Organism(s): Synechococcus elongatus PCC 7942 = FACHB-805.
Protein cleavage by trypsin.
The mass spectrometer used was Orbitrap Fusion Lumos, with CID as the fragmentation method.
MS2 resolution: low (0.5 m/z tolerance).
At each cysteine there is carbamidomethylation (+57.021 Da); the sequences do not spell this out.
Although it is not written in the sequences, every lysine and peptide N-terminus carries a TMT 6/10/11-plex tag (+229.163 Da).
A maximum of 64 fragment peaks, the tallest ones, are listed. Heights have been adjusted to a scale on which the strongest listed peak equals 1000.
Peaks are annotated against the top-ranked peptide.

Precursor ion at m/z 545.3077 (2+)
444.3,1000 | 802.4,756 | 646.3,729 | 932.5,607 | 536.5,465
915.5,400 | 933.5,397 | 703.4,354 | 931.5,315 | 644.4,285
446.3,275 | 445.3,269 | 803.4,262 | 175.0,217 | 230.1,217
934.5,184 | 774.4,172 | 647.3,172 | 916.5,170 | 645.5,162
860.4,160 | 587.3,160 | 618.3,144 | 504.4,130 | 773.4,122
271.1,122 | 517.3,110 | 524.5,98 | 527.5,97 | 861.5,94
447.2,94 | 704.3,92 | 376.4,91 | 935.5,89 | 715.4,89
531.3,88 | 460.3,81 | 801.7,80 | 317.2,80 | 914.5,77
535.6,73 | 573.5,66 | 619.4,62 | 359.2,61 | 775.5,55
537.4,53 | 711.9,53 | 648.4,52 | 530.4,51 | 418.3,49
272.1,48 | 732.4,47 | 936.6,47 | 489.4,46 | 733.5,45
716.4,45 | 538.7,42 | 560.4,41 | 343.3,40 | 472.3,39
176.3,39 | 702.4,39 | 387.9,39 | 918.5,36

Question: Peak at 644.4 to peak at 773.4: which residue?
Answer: The gap is 129.0, which matches glutamate (E), residue mass 129.0.

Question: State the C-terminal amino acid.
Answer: Arginine, written R.

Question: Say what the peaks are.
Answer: 175.0 is y1 +R, 444.3 is y4 +GVL, 644.4 is y6 +AE, 773.4 is y7 +E, 317.2 is b1 +S, 446.3 is b2 +E, 517.3 is b3 +A, 646.3 is b4 +E, 703.4 is b5 +G, 802.4 is b6 +V, 915.5 is b7 +L, 271.1 is y2-NH3, 418.3 is a2, 489.4 is a3, 618.3 is a4, 774.4 is a6, 536.5 is parent-H2O++, 445.3 is y4 isotope, 447.2 is b2 isotope, 647.3 is b4 isotope, 704.3 is b5 isotope, 803.4 is b6 isotope, 916.5 is b7 isotope

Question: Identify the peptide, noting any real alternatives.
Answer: SEAEGVLR
Conf.: 99%
Runners-up: -

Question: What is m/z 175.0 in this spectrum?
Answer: m/z 175.0 corresponds to y1, i.e. the last residue (R), charge 1+.

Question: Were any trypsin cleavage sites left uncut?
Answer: Count: 0.

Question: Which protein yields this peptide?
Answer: Heat shock protein Hsp20 (Synpcc7942_2401, Q31KI8), residues 90 to 97.